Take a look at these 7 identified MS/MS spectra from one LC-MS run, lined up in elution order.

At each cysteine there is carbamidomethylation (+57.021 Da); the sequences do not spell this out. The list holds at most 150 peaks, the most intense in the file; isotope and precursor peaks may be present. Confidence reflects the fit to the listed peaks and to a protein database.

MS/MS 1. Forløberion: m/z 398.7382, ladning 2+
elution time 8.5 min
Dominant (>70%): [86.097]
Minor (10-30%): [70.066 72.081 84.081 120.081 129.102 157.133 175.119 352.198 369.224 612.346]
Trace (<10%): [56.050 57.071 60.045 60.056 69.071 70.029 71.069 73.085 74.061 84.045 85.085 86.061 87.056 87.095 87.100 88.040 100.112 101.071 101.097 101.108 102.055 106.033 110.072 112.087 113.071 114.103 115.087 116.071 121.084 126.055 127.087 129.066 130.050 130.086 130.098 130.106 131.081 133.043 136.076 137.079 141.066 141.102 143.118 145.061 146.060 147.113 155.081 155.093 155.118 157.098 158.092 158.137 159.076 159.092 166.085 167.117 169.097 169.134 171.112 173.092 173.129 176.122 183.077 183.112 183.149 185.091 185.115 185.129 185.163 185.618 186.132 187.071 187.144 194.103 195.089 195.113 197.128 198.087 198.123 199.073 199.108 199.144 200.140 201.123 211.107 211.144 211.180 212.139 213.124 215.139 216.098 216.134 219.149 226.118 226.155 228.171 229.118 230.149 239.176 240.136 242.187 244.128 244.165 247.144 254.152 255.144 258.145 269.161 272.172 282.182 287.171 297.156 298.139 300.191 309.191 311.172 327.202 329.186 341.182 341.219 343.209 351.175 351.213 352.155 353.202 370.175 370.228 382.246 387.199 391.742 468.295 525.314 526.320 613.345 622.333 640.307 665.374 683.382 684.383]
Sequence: SQIVPPR
Reliability: 0.99
Error: +2.0 ppm; Intensity explained: 50%; Bonds covered: 5 of 6; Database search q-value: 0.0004; Protein: piRNA biogenesis protein EXD1 (Exd1, Q8CDF7); Species: Mus musculus; Observed mass: 795.462 Da; Order not shown by the fragments: S1-Q2
Peak annotations:
y1: 175.119
y2: 272.172
y3: 369.224
y4: 468.295
b2: 216.098
b3: 329.186
y1-NH3: 158.092
y2-NH3: 255.144
y3-H2O: 351.213
y3-NH3: 352.198
b2-H2O: 198.087
b2-NH3: 199.073
b3-H2O: 311.172
a1: 60.045
internal PP-CO: 167.117
internal VP-CO: 169.134
internal PP: 195.113
internal VP: 197.128
internal QIV: 341.219
Imm-P: 70.066
Imm-V: 72.081
Imm-Q-NH3: 84.045
Imm-L/I: 86.097
Imm-Q: 101.071
Imm-R-NH3: 112.087
Imm-P iso1: 71.069
Imm-V iso1: 73.085
Imm-L/I iso1: 87.100
y1 iso1: 176.122
y3-NH3 iso1: 353.202
y3 iso1: 370.228

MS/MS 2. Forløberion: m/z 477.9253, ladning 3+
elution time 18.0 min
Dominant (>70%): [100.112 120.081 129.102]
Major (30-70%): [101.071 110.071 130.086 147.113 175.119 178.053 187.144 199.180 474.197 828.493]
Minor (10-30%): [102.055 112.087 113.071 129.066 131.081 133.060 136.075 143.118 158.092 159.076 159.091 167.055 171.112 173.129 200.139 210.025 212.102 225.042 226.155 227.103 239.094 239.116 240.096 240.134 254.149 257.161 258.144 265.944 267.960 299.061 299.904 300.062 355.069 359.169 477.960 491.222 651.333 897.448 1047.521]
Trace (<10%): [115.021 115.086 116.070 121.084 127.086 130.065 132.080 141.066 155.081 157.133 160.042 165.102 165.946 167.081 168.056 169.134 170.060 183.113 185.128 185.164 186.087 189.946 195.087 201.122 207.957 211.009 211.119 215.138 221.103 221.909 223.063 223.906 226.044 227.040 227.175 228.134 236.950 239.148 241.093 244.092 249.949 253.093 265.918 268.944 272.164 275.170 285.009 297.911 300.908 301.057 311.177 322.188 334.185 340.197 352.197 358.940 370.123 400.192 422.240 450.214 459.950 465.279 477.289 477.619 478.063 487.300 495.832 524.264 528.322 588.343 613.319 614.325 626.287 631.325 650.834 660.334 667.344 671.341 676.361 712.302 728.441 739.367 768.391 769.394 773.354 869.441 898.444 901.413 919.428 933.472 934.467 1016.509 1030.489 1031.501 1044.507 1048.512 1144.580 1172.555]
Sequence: LGTINERPEFQK
Reliability: 0.90
Error: +1.6 ppm; Intensity explained: 26%; Bonds covered: 7 of 11; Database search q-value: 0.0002; Protein: PAN2-PAN3 deadenylation complex subunit Pan3 (Pan3, Q640Q5); Species: Mus musculus; Observed mass: 1430.754 Da; Order not shown by the fragments: L1-G2, E6-E9
Peak annotations:
y1: 147.113
y2: 275.170
y3: 422.240
y7: 933.472
y8: 1047.521
y8++: 524.264
y10++: 631.325
b2: 171.112
b3: 272.164
y1-H2O: 129.102
y1-NH3: 130.086
y2-H2O: 257.161
y2-NH3: 258.144
y8-NH3: 1030.489
y11-H2O++: 650.834
y11-NH3++: 651.333
b3-H2O: 254.149
a2: 143.118
Imm-Q: 101.071
Imm-E: 102.055
Imm-R-NH3: 112.087
Imm-F: 120.081
Imm-F iso1: 121.084
y8-NH3 iso1: 1031.501

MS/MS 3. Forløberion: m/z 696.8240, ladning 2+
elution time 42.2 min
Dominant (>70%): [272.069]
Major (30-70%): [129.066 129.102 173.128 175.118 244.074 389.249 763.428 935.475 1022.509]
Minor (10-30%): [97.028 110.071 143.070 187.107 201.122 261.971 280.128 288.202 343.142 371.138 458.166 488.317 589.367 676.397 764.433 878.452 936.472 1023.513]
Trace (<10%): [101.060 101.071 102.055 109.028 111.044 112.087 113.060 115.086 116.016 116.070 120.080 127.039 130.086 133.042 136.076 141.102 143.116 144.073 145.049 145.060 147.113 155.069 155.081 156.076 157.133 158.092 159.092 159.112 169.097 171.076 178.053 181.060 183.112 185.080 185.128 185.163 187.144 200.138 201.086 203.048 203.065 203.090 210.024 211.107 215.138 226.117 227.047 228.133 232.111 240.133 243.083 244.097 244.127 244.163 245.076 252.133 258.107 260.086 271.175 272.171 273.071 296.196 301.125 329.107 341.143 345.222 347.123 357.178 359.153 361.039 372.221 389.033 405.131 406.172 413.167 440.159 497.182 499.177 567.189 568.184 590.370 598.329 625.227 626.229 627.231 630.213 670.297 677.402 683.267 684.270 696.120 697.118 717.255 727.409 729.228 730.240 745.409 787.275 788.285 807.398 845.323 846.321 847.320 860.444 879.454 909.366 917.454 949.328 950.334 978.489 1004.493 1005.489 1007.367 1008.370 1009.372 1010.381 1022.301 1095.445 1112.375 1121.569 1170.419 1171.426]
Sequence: (pyro)-QCVSGDSSTVTLR
Reliability: 0.99
Error: -1.2 ppm; Intensity explained: 56%; Bonds covered: 11 of 12; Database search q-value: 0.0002; Protein: Probable cysteine--tRNA ligase, mitochondrial (Cars2, Q8BYM8); Species: Mus musculus; Observed mass: 1391.633 Da; Order not shown by the fragments: Q1-C2
Peak annotations:
y1: 175.118
y2: 288.202
y3: 389.249
y4: 488.317
y5: 589.367
y6: 676.397
y7: 763.428
y8: 878.452
y9: 935.475
y10: 1022.509
y11: 1121.569
b2: 272.069
b3: 371.138
b4: 458.166
b6: 630.213
b7: 717.255
y1-NH3: 158.092
y2-NH3: 271.175
y3-NH3: 372.221
y8-H2O: 860.444
y10-H2O: 1004.493
b4-H2O: 440.159
b5-H2O: 497.182
a2: 244.074
a3: 343.142
internal SG: 145.060
internal VS-CO: 159.112
internal VS-H2O: 169.097
internal TV-CO: 173.128
internal TV-H2O: 183.112
internal VS: 187.107
internal TL-CO: 187.144
internal TV: 201.122
internal DS: 203.065
internal TL: 215.138
internal VSG-H2O: 226.117
internal VSG: 244.127
internal SGD: 260.086
internal VSGD: 359.153
Imm-Q: 101.071
Imm-R-NH3: 112.087
Imm-C(cam): 133.042
b2 iso1: 273.071
y5 iso1: 590.370
y6 iso1: 677.402
y7 iso1: 764.433
y8 iso1: 879.454
y9 iso1: 936.472
y10-H2O iso1: 1005.489
y10 iso1: 1023.513

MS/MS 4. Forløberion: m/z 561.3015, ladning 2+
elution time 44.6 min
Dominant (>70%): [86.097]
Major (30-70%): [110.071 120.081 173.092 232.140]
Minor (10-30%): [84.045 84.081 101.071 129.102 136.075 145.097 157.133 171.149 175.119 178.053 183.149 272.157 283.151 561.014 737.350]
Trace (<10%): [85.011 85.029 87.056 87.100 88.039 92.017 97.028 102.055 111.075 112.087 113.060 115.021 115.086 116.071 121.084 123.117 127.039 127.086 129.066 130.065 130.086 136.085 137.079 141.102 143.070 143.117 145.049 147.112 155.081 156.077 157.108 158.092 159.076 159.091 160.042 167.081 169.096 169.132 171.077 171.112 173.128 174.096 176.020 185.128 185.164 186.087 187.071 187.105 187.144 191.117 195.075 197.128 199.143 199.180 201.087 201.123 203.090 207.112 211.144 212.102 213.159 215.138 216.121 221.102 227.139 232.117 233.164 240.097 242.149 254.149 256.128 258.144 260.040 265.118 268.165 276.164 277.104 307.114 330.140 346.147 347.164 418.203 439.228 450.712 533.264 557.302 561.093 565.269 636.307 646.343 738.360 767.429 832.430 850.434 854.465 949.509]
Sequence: TLGLTVNM(ox)TR
Reliability: 0.99
Error: -2.3 ppm; Intensity explained: 23%; Bonds covered: 6 of 9; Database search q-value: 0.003; Protein: Usp47 protein (Usp47, Q6PFY4); Species: Mus musculus; Observed mass: 1120.588 Da; Order not shown by the fragments: T1-L2, V6-M8
Peak annotations:
y1: 175.119
y2: 276.164
y5: 636.307
y6: 737.350
y7: 850.434
b2: 215.138
b3: 272.157
y1-H2O: 157.108
y1-NH3: 158.092
y7-H2O: 832.430
b2-H2O: 197.128
b3-H2O: 254.149
a2: 187.144
Imm-L/I: 86.097
Imm-N: 87.056
Imm-R-NH3: 112.087
Imm-L/I iso1: 87.100

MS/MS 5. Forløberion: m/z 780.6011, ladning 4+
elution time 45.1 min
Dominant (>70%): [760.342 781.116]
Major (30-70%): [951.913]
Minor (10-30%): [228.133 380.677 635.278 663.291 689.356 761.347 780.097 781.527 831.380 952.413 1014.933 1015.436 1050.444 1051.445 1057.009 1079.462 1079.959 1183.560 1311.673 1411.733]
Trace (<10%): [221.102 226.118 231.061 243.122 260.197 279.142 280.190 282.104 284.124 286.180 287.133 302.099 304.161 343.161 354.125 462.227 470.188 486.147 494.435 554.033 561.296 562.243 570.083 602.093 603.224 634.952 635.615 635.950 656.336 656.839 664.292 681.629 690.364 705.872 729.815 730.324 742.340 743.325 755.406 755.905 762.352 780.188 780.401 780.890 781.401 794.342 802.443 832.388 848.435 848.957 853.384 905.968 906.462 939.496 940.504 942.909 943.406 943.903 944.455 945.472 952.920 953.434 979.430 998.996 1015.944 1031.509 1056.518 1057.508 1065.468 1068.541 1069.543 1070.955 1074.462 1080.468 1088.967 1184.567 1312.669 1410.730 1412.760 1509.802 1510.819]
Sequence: RGPGYTSESDHRDELSDWSLAPTEEER
Reliability: 0.90
Error: -3.6 ppm; Intensity explained: 41%; Bonds covered: 11 of 26; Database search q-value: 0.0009; Protein: Isoform 2 of Fragile X messenger ribonucleoprotein 1 (Fmr1, P35922-2); Species: Mus musculus; Observed mass: 3118.375 Da; Order not shown by the fragments: R1-D10, H11-D13, L15-D17, E26-R27
Peak annotations:
y2: 304.161
y4: 562.243
y5: 663.291
y6: 760.342
y6++: 380.677
y7: 831.380
y8: 944.455
y9: 1031.509
b10: 1050.444
b13++: 729.815
b14++: 794.342
b17++: 951.913
b17+++: 634.952
b23+++: 853.384
y2-NH3: 287.133
y6-H2O: 742.340
y6-NH3: 743.325
b17-H2O++: 942.909
b19-H2O++: 1079.462
y5 iso1: 664.292
y6 iso1: 761.347
y6 iso2: 762.352
y7 iso1: 832.388
b17-H2O++ iso1: 943.406
b17++ iso1: 952.413
b17++ iso2: 952.920
b10 iso1: 1051.445
b19-H2O++ iso1: 1079.959
b19-H2O++ iso2: 1080.468

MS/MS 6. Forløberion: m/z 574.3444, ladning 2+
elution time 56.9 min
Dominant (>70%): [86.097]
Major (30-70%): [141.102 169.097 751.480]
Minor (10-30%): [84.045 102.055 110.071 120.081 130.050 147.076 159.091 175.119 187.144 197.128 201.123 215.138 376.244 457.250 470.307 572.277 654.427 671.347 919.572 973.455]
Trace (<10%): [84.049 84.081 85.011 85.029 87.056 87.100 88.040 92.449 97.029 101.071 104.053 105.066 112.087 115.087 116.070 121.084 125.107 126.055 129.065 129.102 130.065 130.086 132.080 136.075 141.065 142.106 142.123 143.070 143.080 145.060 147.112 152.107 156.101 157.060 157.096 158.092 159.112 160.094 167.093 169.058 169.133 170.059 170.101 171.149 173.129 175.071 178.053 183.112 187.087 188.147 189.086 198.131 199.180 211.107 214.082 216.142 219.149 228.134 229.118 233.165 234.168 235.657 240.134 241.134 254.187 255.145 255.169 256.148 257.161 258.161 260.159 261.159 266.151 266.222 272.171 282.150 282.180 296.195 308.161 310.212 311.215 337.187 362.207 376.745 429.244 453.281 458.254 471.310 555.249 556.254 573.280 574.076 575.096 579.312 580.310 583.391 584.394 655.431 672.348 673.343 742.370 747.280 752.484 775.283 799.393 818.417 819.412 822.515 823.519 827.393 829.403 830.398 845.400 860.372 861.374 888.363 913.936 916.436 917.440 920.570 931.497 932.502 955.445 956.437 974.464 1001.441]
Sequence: EVPAPALPVVR
Reliability: 0.99
Error: -1.6 ppm; Intensity explained: 40%; Bonds covered: 7 of 10; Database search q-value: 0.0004; Protein: Ubiquitin carboxyl-terminal hydrolase 39 (Usp39, Q3TIX9); Species: Mus musculus; Observed mass: 1146.674 Da; Order not shown by the fragments: E1-V2, P8-V10
Peak annotations:
y1: 175.119
y4: 470.307
y5: 583.391
y6: 654.427
y7: 751.480
y7++: 376.244
y8: 822.515
y9: 919.572
b2: 229.118
y1-NH3: 158.092
y2-NH3: 257.161
y4-NH3: 453.281
b2-H2O: 211.107
b3-H2O: 308.161
a1: 102.055
a2: 201.123
internal APA: 240.134
internal PAP: 266.151
internal PAL: 282.180
internal PVV: 296.195
internal LPV: 310.212
internal PAPA: 337.187
Imm-E-H2O: 84.045
Imm-L/I: 86.097
Imm-R-NH3: 112.087
Imm-L/I iso1: 87.100
internal LPV iso1: 311.215
y7++ iso1: 376.745
y4 iso1: 471.310
y5 iso1: 584.394
y6 iso1: 655.431
y7 iso1: 752.484
y8 iso1: 823.519
y9 iso1: 920.570

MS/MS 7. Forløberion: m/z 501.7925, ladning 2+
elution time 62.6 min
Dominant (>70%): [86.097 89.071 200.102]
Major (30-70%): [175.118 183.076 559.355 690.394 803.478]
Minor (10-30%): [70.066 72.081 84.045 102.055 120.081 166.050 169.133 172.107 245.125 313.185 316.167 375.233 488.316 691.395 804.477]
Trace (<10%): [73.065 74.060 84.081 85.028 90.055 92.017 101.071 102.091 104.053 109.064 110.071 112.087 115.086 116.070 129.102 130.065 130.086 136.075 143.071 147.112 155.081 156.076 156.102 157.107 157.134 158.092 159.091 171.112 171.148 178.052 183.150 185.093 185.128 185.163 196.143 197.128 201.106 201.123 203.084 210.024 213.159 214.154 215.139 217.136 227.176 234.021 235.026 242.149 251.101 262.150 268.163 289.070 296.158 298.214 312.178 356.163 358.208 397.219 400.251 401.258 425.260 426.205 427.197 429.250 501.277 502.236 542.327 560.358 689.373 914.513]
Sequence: AQLMALLSR
Reliability: 0.99
Error: +1.3 ppm; Intensity explained: 65%; Bonds covered: 7 of 8; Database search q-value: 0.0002; Protein: Zygote arrest protein 1 (Zar1, Q80SU3); Species: Mus musculus; Observed mass: 1001.570 Da; Order not shown by the fragments: A1-Q2
Peak annotations:
y1: 175.118
y2: 262.150
y3: 375.233
y4: 488.316
y5: 559.355
y6: 690.394
y7: 803.478
b2: 200.102
b3: 313.185
y1-H2O: 157.107
y1-NH3: 158.092
y2-NH3: 245.125
y3-NH3: 358.208
y5-NH3: 542.327
y8-NH3: 914.513
b2-NH3: 183.076
b3-NH3: 296.158
b4-NH3: 427.197
a2: 172.107
internal AL-CO: 157.134
internal AL: 185.128
internal LS: 201.123
internal MA: 203.084
internal QL-CO: 214.154
internal LL: 227.176
internal QL: 242.149
internal ALL: 298.214
internal LMA: 316.167
internal LMAL: 429.250
Imm-Q-NH3: 84.045
Imm-L/I: 86.097
Imm-Q: 101.071
Imm-M: 104.053
Imm-R-NH3: 112.087
b2 iso1: 201.106
y5 iso1: 560.358
y6 iso1: 691.395
y7 iso1: 804.477

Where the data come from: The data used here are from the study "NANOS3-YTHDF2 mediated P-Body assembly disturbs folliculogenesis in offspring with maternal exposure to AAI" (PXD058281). Species of origin: Mus musculus. Proteins were proteolysed with trypsin. Data were collected with HCD fragmentation on Q Exactive HF.